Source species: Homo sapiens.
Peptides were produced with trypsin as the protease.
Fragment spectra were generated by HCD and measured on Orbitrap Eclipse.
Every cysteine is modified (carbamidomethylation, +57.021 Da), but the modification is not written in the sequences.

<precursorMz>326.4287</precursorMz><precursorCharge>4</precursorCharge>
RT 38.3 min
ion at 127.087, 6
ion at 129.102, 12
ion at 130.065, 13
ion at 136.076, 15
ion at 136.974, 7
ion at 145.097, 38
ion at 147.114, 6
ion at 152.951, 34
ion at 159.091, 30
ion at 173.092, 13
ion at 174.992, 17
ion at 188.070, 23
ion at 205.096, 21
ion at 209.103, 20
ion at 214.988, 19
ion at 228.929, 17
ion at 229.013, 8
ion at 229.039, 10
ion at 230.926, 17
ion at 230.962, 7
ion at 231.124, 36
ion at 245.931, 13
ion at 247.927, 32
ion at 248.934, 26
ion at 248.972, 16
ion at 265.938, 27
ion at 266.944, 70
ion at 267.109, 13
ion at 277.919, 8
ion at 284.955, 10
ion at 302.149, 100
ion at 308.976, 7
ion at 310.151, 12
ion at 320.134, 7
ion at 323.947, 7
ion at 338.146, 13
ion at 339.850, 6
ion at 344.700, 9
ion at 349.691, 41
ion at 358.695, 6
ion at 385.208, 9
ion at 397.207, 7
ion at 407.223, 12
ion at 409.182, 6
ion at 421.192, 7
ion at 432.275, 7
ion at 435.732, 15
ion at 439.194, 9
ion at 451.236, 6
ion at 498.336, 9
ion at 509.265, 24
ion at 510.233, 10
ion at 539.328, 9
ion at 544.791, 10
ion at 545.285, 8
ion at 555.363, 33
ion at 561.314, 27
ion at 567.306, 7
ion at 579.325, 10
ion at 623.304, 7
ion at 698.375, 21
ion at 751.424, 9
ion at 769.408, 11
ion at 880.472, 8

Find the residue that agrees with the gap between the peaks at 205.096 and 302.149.
Difference 97.053, in line with proline (P) (residue mass 97.053).

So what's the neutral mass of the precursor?
The neutral mass is 1301.686 Da, from (m/z − 1.00728) × 4.

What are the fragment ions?
y2 = 302.149 | immonium W = 159.091 | y8++ = 509.265 | y1 = 205.096 | internal AHE = 338.146 | internal TAH = 310.151 | y9++ = 544.791 | internal TAHE = 439.194 | y6 = 751.424 | y7 = 880.472 | y10+++ = 397.207 | y4 = 567.306 | internal AHE-H2O = 320.134 | b6 = 623.304 | internal AHEA = 409.182 | y8+++ = 339.850

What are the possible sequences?
ITAHEALKHPW
Confidence: almost certain, 99%
Alternative assignments: none

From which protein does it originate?
Calcium/calmodulin-dependent protein kinase type II subunit beta (CAMK2B, Q13554), residues 261 to 271.

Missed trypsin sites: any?
The chain stayed uncut after K8, which makes 1.

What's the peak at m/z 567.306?
m/z 567.306 represents y4, namely the last 4 residues (KHPW), charge 1+.

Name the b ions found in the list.
b6.